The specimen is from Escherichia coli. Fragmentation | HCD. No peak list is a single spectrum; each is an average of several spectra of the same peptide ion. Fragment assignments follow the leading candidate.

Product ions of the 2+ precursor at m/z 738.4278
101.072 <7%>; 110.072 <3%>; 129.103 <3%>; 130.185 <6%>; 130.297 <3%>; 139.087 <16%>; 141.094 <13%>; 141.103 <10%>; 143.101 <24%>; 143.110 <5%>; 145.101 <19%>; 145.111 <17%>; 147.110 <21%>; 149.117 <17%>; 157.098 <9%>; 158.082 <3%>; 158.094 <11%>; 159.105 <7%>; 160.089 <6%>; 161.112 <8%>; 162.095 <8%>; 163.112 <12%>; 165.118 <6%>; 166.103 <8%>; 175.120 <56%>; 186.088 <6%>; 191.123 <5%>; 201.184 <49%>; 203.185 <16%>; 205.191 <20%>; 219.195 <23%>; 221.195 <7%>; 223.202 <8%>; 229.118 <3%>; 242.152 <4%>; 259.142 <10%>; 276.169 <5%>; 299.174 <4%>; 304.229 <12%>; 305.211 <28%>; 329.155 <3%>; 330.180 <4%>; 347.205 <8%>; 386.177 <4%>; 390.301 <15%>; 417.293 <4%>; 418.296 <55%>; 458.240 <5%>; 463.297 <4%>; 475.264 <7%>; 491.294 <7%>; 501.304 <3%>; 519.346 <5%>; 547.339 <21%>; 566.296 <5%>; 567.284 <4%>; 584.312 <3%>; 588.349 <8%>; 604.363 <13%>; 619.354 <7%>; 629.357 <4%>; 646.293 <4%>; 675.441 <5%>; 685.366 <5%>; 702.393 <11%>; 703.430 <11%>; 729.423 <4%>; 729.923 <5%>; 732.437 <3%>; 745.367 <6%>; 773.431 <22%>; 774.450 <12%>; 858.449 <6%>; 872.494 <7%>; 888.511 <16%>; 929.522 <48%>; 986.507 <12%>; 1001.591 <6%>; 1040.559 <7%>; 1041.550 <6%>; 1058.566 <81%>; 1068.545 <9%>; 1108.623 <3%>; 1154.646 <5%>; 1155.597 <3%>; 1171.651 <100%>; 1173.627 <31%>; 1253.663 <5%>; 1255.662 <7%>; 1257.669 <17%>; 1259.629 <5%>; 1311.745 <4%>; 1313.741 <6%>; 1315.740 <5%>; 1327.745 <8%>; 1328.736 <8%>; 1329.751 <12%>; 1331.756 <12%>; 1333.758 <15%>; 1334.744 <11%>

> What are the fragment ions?
ion	m/z
y1	175.120
y2	276.169
y3	347.205
y4	475.264
y5	588.349
y6	702.393
y7	773.431
y8	872.494
y9	929.522
y10	1058.566
b1	418.296
b2	547.339
b3	604.363
b4	703.430
b6	888.511
b7	1001.591
y1-NH3	158.094
y2-NH3	259.142
y3-NH3	330.180
y4-NH3	458.240
y6-NH3	685.366
y10-H2O	1040.559
y10-NH3	1041.550
a1	390.301
a2	519.346
a4	675.441
precursor-H2O^2	729.423
precursor-NH3^2	729.923
internal-ANL	299.174
imm Q	101.072
tag ion	305.211

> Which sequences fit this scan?
1. [iTRAQ8plex]-IEGVANLQATR | near certain, 99%

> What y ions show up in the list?
y1, y2, y3, y4, y5, y6, y7, y8, y9 and y10.

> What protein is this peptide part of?
Putative N-acetylmannosamine-6-phosphate 2-epimerase (nanE, P0A761), residues 52 to 62.

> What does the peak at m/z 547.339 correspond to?
Peak at m/z 547.339, assigned b2: the first 2 residues (IE), charge 1+.

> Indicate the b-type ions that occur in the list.
b1, b2, b3, b4, b6 and b7.